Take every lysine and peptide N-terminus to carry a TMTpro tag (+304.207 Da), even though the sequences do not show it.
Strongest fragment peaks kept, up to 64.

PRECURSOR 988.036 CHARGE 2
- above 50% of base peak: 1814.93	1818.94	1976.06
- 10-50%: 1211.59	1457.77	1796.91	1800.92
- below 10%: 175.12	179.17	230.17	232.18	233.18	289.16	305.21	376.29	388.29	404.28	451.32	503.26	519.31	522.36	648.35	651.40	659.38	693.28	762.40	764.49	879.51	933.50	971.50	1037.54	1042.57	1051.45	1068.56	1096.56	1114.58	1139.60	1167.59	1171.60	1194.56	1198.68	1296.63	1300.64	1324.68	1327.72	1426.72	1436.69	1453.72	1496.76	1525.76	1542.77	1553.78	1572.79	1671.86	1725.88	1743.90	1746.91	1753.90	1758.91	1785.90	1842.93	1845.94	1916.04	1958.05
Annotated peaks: 451.32 y(1)+; 522.36 y(2)+; 651.40 y(3)+; 764.49 y(4)+; 879.51 y(5)+; 1042.57 y(6)+; 1198.68 y(7)+; 1327.72 y(8)+; 404.28 b(1)+; 519.31 b(2)+; 648.35 b(3)+; 933.50 b(5)+; 1096.56 b(6)+; 1211.59 b(7)+; 1324.68 b(8)+; 1453.72 b(9)+; 1553.78 y(10)-H2O+; 1194.56 b(7)-NH3+; 1436.69 b(9)-NH3+; 376.29 a(1)+; 1068.56 a(6)+; 305.21 intact tag
Top candidate: VDEERYDIEAK - 0.99
Modified residues: only the fixed ones
Monoisotopic mass: 1974.0555 Da
Share of listed intensity explained: 22%
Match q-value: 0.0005
Observed mass: 1974.057 Da

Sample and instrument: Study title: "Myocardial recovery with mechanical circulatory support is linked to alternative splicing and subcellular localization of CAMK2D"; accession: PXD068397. Origin (species): Homo sapiens. The digesting enzyme was trypsin. The data come from Q Exactive HF-X. Fragment peaks have been charge-reduced to 1+ wherever their charge could be determined.